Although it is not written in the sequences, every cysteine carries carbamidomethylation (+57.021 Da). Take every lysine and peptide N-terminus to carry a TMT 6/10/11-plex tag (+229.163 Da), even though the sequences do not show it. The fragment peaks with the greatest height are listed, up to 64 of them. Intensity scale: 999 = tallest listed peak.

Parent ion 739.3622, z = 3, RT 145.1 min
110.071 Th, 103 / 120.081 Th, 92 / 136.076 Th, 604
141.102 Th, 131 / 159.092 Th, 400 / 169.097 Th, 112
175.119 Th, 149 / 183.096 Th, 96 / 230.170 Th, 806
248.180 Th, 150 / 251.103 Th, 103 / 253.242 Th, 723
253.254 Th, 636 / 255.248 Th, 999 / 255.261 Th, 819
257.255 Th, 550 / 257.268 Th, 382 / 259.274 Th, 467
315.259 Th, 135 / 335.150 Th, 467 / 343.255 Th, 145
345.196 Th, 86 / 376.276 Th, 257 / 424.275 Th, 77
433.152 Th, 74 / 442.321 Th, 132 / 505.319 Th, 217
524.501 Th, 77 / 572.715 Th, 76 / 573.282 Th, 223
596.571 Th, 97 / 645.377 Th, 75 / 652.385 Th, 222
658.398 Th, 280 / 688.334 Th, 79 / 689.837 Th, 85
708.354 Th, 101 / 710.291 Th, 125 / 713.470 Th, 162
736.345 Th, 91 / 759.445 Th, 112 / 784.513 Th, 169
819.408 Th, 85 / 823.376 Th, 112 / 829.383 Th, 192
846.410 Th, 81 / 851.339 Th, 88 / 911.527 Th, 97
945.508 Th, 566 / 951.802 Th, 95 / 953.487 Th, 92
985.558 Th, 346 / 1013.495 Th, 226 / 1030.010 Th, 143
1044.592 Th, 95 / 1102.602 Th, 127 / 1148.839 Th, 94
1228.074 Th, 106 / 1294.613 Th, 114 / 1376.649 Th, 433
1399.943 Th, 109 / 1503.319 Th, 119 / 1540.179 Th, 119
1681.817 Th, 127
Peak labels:
175.119 y1 +R
335.150 y2 +C
710.291 y5 +PYD
823.376 y6 +I
343.255 b1 +L
658.398 b4 +TVD
759.445 b5 +T
945.508 b7 +AD
433.152 y3-NH3
315.259 a1
136.076 imm Y
230.170 cleaved tag
ID: LTVDTADYEGVIPYDCR
How sure: 98%
Modifications: only the fixed ones
Molecular formula: C94[13C]4H151N22[15N]O33S
Calculated monoisotopic mass: 2215.0670 Da
Error: -1.0 ppm
Backbone bonds with an ion: 8 of 16
From protein: ZP domain-containing protein (MGAL_10B092355B, A0A8B6GH00)
Organism: Mytilus galloprovincialis
Stretches of unproven order: T2-D4, A6-D7, Y8-V11, P13-D15

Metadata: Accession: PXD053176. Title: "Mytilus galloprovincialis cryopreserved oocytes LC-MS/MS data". The sample material stems from Mytilus galloprovincialis. The digestion used trypsin. Instrument of acquisition: LTQ Orbitrap Elite.